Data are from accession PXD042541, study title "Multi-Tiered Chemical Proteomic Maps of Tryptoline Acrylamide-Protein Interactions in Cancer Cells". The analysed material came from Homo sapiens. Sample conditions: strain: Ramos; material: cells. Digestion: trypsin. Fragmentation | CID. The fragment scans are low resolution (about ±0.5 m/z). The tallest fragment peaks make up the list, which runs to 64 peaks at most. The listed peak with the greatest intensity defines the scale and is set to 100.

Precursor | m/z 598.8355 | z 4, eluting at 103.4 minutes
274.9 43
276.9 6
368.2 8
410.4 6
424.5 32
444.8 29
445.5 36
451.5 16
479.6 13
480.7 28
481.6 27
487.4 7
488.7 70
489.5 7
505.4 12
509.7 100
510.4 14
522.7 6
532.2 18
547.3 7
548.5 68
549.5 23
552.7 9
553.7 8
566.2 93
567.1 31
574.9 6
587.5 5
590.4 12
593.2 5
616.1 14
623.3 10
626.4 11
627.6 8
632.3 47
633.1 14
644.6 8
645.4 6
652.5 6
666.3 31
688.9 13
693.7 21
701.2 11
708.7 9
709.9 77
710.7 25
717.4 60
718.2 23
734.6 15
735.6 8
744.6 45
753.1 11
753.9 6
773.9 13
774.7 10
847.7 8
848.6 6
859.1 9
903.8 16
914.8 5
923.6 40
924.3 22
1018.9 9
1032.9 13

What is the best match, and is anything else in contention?
[TMTpro]-SVNEILGLAESSPNEPK[TMTpro]
Confidence: 99%
Not ruled out: none found

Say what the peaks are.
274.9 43 y2²⁺
276.9 6 ?
368.2 8 ?
410.4 6 ?
424.5 32 ?
444.8 29 y5²⁺
445.5 36 ?
451.5 16 y1
479.6 13 ?
480.7 28 ?
481.6 27 ?
487.4 7 ?
488.7 70 ?
489.5 7 ?
505.4 12 ?
509.7 100 ?
510.4 14 ?
522.7 6 ?
532.2 18 ?
547.3 7 ?
548.5 68 y2
549.5 23 y2 isotope
552.7 9 ?
553.7 8 ?
566.2 93 b8²⁺
567.1 31 ?
574.9 6 ?
587.5 5 ?
590.4 12 ?
593.2 5 ?
616.1 14 ?
623.3 10 ?
626.4 11 ?
627.6 8 ?
632.3 47 y9²⁺
633.1 14 ?
644.6 8 ?
645.4 6 ?
652.5 6 ?
666.3 31 b10²⁺
688.9 13 ?
693.7 21 ?
701.2 11 ?
708.7 9 ?
709.9 77 b11²⁺
710.7 25 ?
717.4 60 ?
718.2 23 ?
734.6 15 ?
735.6 8 ?
744.6 45 ?
753.1 11 b12²⁺
753.9 6 ?
773.9 13 y12²⁺
774.7 10 ?
847.7 8 b5
848.6 6 b5 isotope
859.1 9 ?
903.8 16 ?
914.8 5 ?
923.6 40 ?
924.3 22 ?
1018.9 9 ?
1032.9 13 ?

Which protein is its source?
Caspase activity and apoptosis inhibitor 1 (CAAP1, Q9H8G2), residues 301 to 317.